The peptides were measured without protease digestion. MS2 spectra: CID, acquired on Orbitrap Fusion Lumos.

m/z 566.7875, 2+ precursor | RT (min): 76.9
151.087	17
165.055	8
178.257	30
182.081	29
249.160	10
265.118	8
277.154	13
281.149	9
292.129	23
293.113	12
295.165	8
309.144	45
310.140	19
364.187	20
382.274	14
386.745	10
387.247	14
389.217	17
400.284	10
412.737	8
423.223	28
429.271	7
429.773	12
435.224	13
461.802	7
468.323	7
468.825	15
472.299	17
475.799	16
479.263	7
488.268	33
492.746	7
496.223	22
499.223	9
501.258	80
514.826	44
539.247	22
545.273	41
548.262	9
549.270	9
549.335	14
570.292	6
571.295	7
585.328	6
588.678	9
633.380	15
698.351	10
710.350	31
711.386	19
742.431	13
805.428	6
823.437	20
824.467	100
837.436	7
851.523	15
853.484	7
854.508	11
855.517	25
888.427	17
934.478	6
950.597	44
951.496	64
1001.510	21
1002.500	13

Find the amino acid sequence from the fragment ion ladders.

Precursor: m/z 566.7875; charge: 2+; neutral mass: 1131.560 Da.

y ladder, starting at 19.018 for water plus a proton, read from the C-terminus:
y1 182.081: +163.063 = Y
y2 310.140: +128.059 = Q
y3 423.223: +113.083 = L/I
y4 570.292: +147.069 = F
y5 698.351: +128.059 = Q
Going from the last y ion to the whole peptide (MH+): 434.22 = a gap of unknown composition

b fragments, read from the N-terminus, starting with one proton (1.007):
b2 265.118: +264.111 = possibly T + Y
b3 364.187: +99.069 = V
b4 435.224: +71.037 = A
b6 710.350: +275.126 = possibly F + Q, or K + M(+15.99)
b7 823.437: +113.087 = L/I
b8 951.496: +128.059 = Q
The whole peptide (MH+ - H2O) lies 163.06 above the last b ion, matching Y

Sequence with mass gaps: [264.111 Da]VAQFLQY. Mass does not tell L from I, so L stands for either.

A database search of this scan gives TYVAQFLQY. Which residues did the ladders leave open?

264.111 Da is TY, whose residues add up to 264.111.
The whole peptide comes to 1131.560 Da, against 1131.560 measured.

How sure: 0.99
Explained peaks: 182.081 -> y1 | 265.118 -> b2 | 292.129 -> y2-H2O | 293.113 -> y2-NH3 | 310.140 -> y2 | 364.187 -> b3 | 389.217 -> internal-QFL | 423.223 -> y3 | 435.224 -> b4 | 545.273 -> b5-H2O | 570.292 -> y4 | 698.351 -> y5 | 710.350 -> b6 | 805.428 -> b7-H2O | 823.437 -> b7 | 951.496 -> b8